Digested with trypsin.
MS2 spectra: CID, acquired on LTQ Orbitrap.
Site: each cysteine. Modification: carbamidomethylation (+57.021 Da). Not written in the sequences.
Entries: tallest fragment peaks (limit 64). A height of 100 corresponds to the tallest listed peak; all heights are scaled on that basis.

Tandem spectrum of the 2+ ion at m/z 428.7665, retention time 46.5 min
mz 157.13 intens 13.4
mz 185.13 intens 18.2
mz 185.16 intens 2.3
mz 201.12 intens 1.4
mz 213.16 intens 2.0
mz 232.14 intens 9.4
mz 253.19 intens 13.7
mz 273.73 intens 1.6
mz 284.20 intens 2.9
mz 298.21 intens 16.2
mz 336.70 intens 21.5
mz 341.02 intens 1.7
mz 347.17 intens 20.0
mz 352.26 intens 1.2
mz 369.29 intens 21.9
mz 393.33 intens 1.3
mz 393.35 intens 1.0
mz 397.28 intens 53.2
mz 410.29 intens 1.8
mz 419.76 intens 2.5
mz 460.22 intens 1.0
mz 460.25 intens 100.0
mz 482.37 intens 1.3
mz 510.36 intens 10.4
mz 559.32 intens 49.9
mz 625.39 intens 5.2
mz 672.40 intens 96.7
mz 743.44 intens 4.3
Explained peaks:
a2+	157.13
b2+	185.13
int. LV-CO	185.16
int. LV	213.16
y2+	232.14
int. ALV	284.20
b3+	298.21
y6++	336.70
y3+	347.17
a4+	369.29
b4+	397.28
prec-H2O++	419.76
y4+	460.25
a5+	482.37
b5+	510.36
y5+	559.32
b6+	625.39
y6+	672.40
y7+	743.44
What it could be:
* IALVIDGR | confident
Monoisotopic mass: 855.5178 Da
Precursor error: +0.8 ppm
Matched intensity: 95%
Bond coverage: 6 of 7
Precursor neutral mass: 855.518 Da
Order taken from the database: G7-R8